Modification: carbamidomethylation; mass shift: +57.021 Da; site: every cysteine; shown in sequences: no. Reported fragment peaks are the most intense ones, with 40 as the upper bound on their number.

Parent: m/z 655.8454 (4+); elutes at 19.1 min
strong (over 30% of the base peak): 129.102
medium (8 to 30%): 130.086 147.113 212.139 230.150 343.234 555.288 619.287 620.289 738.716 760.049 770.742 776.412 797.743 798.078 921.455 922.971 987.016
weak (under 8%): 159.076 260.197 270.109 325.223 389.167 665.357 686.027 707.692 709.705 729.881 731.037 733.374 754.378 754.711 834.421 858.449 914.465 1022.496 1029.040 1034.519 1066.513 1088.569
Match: TKISAM[Oxidation]KEEKEQLSAERQEQIK (secure)
Calculated mass: 2619.3538 Da
Precursor mass error: -0.5 ppm
Bond coverage: 12 of 21
Protein match: Structural maintenance of chromosomes protein 3 (SMC3, Q9UQE7)
Position in protein: 279-300
Stretches of unproven order: T1-K2, A5-M6, Q12-L13, S14-Q20
Interpreted peaks:
ion	m/z
y1-H2O+	129.10
b2+	230.15
y20+++ isotope	798.08
y19+++	760.05
y1+	147.11
b3+	343.23
y20+++	797.74
y15++	922.97
y16++	987.02
b2-H2O+	212.14
y1-NH3+	130.09
y12++	729.88
y14++	858.45
y9+	1088.57
y18+++	731.04
y15-NH3++	914.47
y2+	260.20
b9+	1034.52
b3-H2O+	325.22
y11++	665.36

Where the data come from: The origin of the sample is Homo sapiens. The sample: clinical group: histologically normal; time: fetal; material: heart; extract: basic reversed-phase peptide fractionation; method: basic reversed-phase fractionation, LTQ Orbitrap Elite; fraction: 06. Cleaved with trypsin. Fragmented by HCD.